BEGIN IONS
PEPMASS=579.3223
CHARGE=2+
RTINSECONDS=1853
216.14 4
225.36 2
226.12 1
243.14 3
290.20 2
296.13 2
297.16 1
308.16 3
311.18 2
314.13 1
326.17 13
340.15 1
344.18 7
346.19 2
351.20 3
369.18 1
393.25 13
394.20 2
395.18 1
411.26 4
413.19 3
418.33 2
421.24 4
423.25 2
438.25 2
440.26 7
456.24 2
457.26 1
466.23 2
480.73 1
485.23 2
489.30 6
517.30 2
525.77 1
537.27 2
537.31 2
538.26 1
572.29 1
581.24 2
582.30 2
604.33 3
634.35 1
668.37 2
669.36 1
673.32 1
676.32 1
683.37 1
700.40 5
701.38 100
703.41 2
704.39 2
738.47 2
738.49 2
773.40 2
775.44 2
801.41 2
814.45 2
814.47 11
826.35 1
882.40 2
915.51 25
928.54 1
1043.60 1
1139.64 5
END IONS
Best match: ELTLPN[Deamidated]TVAAK
Match confidence: very high, 98%
Elemental formula: C51H88N12O18; Calculated mass: 1156.6340 Da; Backbone bonds with an ion: 5 of 10; Taxon: Caulobacter vibrioides; Order taken from the database: E1-L2, T7-K11
Ion assignments:
243.14: b2
314.13: internal-PN[Deamidated]T
326.17: b3-H2O
344.18: b3
351.20: y7 2+
457.26: b4
489.30: y5
604.33: y6
683.37: y7-H2O
701.38: y7
814.47: y8
915.51: y9

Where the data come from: Sampled organism(s): Caulobacter vibrioides NA1000. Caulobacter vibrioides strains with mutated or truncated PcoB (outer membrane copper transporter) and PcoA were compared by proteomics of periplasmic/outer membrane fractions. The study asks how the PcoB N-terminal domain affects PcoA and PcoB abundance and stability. Sample details: strain: NA1000; medium: PYE. The digesting enzyme was trypsin. Spectra from timsTOF Pro.